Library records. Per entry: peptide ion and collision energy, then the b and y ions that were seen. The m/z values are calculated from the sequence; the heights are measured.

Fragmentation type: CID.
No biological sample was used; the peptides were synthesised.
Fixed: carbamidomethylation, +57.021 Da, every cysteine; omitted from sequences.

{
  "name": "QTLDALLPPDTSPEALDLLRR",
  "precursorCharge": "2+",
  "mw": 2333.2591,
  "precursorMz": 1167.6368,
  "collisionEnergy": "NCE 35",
  "mz_array": [343.198,444.304,458.225,529.262,557.388,585.336,635.859,642.346,672.415,693.373,755.430,785.499,790.426,846.968,852.483,856.536,903.510,949.535,985.579,996.542,1053.084,1064.562,1080.581,1082.632,1103.608,1169.664,1252.642,1270.711,1349.695,1385.738,1478.737,1482.791,1549.774,1579.844,1662.859,1692.928,1777.885,1806.012,1877.049,1890.969,1992.076],
  "intensity_array": [1,1,1,1,38,2,76,2,4,6,12,1,57,10,2,15,10,2,3,5,6,7,3,7,8,1,24,100,1,2,1,3,1,23,1,2,5,1,1,1,1],
  "label": ["b3","y3","b4","b5","y4","y10++","y11++","b6","y5","y12++","b7","y6","y14++","y15++","b8","y7","y16++","b9","y8","y18++","y19++","b10","b20++","y9","y20++","y10","b12","y11","b13","y12","b14","y13","b15","y14","b16","y15","b17","y16","y17","b18","y18"]
}

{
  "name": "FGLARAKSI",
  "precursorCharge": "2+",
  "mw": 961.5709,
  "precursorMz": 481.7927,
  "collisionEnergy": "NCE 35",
  "mz_array": [132.102,205.097,209.637,219.134,273.163,318.181,323.206,347.229,372.729,379.748,389.218,408.259,416.245,418.266,545.319,574.367,616.357,645.404,744.452,758.488,815.510,831.484],
  "intensity_array": [1,12,1,26,4,6,2,2,34,24,2,27,100,5,7,9,7,28,79,11,8,3],
  "label": ["y1","b2","y4++","y2","b5++","b3","y6++","y3","b7++","y7++","b4","y8++","b8++","y4","b5","y5","b6","y6","b7","y7","y8","b8"]
}

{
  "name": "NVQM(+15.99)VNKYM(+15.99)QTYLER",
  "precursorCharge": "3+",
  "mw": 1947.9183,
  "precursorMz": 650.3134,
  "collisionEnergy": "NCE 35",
  "mz_array": [209.126,214.119,290.658,304.162,341.182,342.177,405.211,415.713,417.246,478.729,489.213,497.245,560.261,570.762,580.309,588.281,624.308,634.792,681.330,681.357,685.316,702.324,730.864,766.847,804.381,809.415,823.389,830.419,868.411,887.911,917.945,956.451,993.482,1119.514,1140.518,1247.609,1361.652],
  "intensity_array": [1,4,1,2,1,5,2,1,6,4,8,3,6,11,11,7,9,11,35,35,6,3,20,3,38,12,3,3,100,3,1,5,3,1,1,1,1],
  "label": ["y3++","b2","y4++","y2","y5++","b3","y6++","b7++","y3","y7++","b4","b8++","y8++","b9++","y4","b5","y9++","b10++","y10++","y5","b11++","b6","y11++","b12++","y12++","y6","b13++","b7","y13++","b14++","y14++","y7","b8","y8","b9","y9","y10"]
}

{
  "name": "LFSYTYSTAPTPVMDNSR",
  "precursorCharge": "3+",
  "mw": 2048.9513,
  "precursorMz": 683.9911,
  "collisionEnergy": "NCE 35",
  "mz_array": [246.114,261.160,262.151,348.192,361.169,376.194,409.695,460.219,491.221,508.745,511.255,544.264,594.788,612.303,622.261,638.304,719.835,721.330,770.359,775.366,818.383,851.891,862.398,895.407,919.430,963.446,1016.483,1034.483,1087.520,1131.536,1188.568,1232.583,1275.600,1428.705],
  "intensity_array": [2,24,10,16,6,10,47,8,17,34,12,14,29,29,38,100,21,18,17,30,47,15,19,70,16,11,40,13,3,2,1,4,1,2],
  "label": ["y4++","b2","y2","b3","y6++","y3","y7++","y8++","y4","y9++","b4","y10++","y11++","b5","y5","y12++","y13++","y6","y14++","b6","y7","y15++","b7","y16++","y8","b8","y9","b9","y10","b10","y11","b11","y12","b13"]
}

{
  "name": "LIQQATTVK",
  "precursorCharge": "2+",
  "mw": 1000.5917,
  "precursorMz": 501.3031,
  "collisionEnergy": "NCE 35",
  "mz_array": [147.113,227.175,246.181,260.160,324.190,347.229,355.234,388.219,444.761,448.277,483.293,519.314,554.330,647.372,655.377,756.425,775.431,855.493,888.515],
  "intensity_array": [1,26,3,1,1,14,15,69,12,17,11,14,9,33,6,1,100,4,2],
  "label": ["y1","b2","y2","y5++","y6++","y3","b3","y7++","y8++","y4","b4","y5","b5","y6","b6","b7","y7","b8","y8"]
}

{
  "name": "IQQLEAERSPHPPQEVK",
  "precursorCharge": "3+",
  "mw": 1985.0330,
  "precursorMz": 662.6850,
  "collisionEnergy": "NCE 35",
  "mz_array": [242.150,246.181,252.145,349.198,370.208,375.224,466.253,483.293,503.282,509.769,528.278,576.804,587.820,600.335,612.335,645.333,652.341,683.372,687.860,693.860,697.388,742.386,752.381,806.416,808.923,812.415,834.447,870.937,872.952,920.471,931.500,936.982,968.516,1018.532,1055.548,1152.601,1174.633,1289.660,1303.675],
  "intensity_array": [6,8,2,3,6,2,14,4,2,2,3,14,16,8,3,73,11,1,6,1,30,4,16,7,32,2,3,100,91,36,2,7,3,2,3,1,1,7,1],
  "label": ["b2","y2","y4++","y6++","b3","y3","y8++","b4","y4","y9++","b9++","b10++","y10++","y5","b5","b11++","y11++","b6","y12++","b12++","y6","b13++","y13++","b14++","y14++","b7","y7","b15++","y15++","b16++","y8","y16++","b8","y9","b9","b10","y10","b11","y11"]
}

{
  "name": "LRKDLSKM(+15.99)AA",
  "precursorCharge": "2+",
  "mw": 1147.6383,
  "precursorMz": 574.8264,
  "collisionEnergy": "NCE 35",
  "mz_array": [270.192,308.127,398.287,421.266,436.222,494.784,513.314,518.284,523.254,530.303,626.398,636.339,713.430,751.365,841.525,879.460,988.561],
  "intensity_array": [3,10,5,10,4,100,28,5,3,33,12,12,3,4,29,3,2],
  "label": ["b2","y3","b3","b7++","y4","b8++","b4","y9++","y5","b9++","b5","y6","b6","y7","b7","y8","b8"]
}

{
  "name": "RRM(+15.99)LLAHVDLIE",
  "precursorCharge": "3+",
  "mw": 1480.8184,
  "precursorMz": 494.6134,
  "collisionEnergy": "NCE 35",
  "mz_array": [148.060,157.108,230.626,343.710,374.229,455.256,460.245,497.292,511.798,573.329,585.315,588.324,611.348,667.890,686.413,725.383,757.450,796.420,894.509,909.504,993.577,1022.588,1108.604,1169.623],
  "intensity_array": [11,1,1,1,1,1,1,3,1,1,1,1,100,87,1,1,1,1,1,1,1,1,1,1],
  "label": ["y1","b2++","b3++","b5++","y3","y8++","b3","b8++","y9++","b4","y10++","y5","b10++","b11++","b5","y6","b6","y7","b7","y8","b8","y9","b9","y10"]
}

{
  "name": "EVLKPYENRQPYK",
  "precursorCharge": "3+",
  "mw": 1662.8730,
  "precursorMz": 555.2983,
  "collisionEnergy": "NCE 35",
  "mz_array": [204.118,229.118,268.147,284.179,310.176,342.202,346.198,403.219,407.229,430.232,470.297,487.253,535.287,567.350,597.799,629.333,661.846,691.389,718.388,730.413,759.391,805.432,859.456,934.474,1097.537,1129.600,1194.590],
  "intensity_array": [1,4,4,1,1,2,2,67,6,1,57,1,3,4,100,5,13,1,49,1,20,2,7,1,1,1,1],
  "label": ["y3++","b2","y4++","b5++","y2","b3","y5++","y6++","y3","b7++","b4","b8++","y4","b5","y9++","b10++","y10++","y5","y11++","b6","b12++","y6","b7","y7","y8","b9","y9"]
}

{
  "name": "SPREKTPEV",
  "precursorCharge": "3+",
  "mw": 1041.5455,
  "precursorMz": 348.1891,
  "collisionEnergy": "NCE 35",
  "mz_array": [118.086,171.100,185.092,235.622,247.129,299.669,350.193,351.687,398.719,429.738,445.229,463.241,470.236,478.264,573.324,598.331,699.378,702.367],
  "intensity_array": [7,1,1,1,1,4,1,1,1,1,2,100,1,2,1,1,1,1],
  "label": ["y1","b3++","b2","b4++","y2","b5++","b6++","y6++","b7++","y7++","y4","b8++","b4","y8++","y5","b5","b6","y6"]
}

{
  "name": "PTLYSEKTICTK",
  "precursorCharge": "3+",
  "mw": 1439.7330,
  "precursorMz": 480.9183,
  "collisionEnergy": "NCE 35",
  "mz_array": [147.113,199.108,248.160,261.141,311.665,312.192,375.713,408.191,460.740,475.255,483.750,517.282,521.275,562.287,565.282,597.297,621.824,622.323,672.347,691.330,750.418,819.425,879.460,966.492,1033.556,1129.556],
  "intensity_array": [1,6,1,1,3,1,5,7,4,74,2,2,8,1,19,1,100,100,78,4,2,4,1,3,1,1],
  "label": ["y1","b2","y2","y4++","y5++","b3","y6++","y3","b8++","b4","y8++","b9++","y4","b5","y9++","b10++","y10++","y5","y11++","b6","y6","b7","y7","y8","b9","y9"]
}

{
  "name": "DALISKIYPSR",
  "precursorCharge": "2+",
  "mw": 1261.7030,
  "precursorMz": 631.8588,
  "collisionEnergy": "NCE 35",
  "mz_array": [187.071,262.151,300.155,318.179,359.204,371.229,382.227,413.239,425.743,482.285,500.271,501.287,522.267,538.827,544.803,574.345,635.351,741.451,763.446,850.478,904.514,963.562,1001.567,1076.646,1088.599],
  "intensity_array": [5,1,34,1,22,1,3,11,8,27,8,3,57,15,1,26,22,19,29,100,11,21,1,2,2],
  "label": ["b2","y2","b3","y5++","y3","b7++","y6++","b4","y7++","y8++","b5","b9++","y4","y9++","b10++","y10++","y5","b7","y6","y7","b8","y8","b9","y9","b10"]
}